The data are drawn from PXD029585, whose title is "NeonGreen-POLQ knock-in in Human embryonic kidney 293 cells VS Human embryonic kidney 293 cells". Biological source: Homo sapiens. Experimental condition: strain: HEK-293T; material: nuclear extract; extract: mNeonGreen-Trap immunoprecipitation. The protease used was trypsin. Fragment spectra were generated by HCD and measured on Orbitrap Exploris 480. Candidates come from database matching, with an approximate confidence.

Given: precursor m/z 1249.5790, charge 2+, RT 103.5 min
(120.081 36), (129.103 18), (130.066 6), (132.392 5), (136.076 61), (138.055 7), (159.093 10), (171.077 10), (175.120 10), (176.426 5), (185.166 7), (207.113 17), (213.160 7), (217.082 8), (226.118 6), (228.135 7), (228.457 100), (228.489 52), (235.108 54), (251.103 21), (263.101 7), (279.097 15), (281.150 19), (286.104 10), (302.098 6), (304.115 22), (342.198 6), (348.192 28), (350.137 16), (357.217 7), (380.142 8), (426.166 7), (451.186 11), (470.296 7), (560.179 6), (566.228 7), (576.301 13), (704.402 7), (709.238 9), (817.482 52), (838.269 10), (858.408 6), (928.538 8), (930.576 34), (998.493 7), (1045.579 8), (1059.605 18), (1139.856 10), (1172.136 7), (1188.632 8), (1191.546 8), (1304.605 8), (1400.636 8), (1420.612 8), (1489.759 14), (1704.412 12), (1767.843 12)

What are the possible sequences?
SFILDKIIEEDDAYDFSTDYV
Chance of being right: 99%
Runners-up: none in contention

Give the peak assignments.
Imm-F	120.081
Imm-Y	136.076
a2	207.113
TD internal	217.082
b2	235.108
YD-CO internal	251.103
DF internal	263.101
YD internal	279.097
y2	281.150
STD-H2O internal	286.104
DDA internal	302.098
STD internal	304.115
b3	348.192
DAY internal	350.137
LDK internal	357.217
YDF internal	426.166
DFST internal	451.186
ILDK internal	470.296
b5	576.301
b6	704.402
b7	817.482
b8	930.576
b9	1059.605
b10	1188.632
b13	1489.759
b15	1767.843

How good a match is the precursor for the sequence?
+0.4 ppm, based on a calculated m/z of 1249.5785.

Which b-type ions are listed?
b2, b3, b5, b6, b7, b8, b9, b10, b13 and b15.

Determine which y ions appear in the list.
y2.